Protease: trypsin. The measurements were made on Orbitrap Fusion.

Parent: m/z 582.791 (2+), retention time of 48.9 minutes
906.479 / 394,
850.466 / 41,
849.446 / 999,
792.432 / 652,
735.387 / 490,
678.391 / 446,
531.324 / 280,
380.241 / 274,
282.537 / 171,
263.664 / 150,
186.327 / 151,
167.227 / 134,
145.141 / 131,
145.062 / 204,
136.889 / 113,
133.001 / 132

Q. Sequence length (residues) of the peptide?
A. The peptide has 14 residues.

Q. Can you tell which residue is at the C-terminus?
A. Residue: leucine or isoleucine (L/I).

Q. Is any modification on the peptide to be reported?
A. No, none to report.

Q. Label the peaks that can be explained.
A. 145.062 -> b2, 531.324 -> y5, 678.391 -> y6, 792.432 -> y8, 849.446 -> y9, 906.479 -> y10

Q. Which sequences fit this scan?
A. SGGGGGGGFGRVSL (confidence 0.90)

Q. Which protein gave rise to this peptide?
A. Keratin, type II cytoskeletal 5 (KRT5, P13647), residues 38 to 51.

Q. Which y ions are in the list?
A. y5, y6, y8, y9 and y10.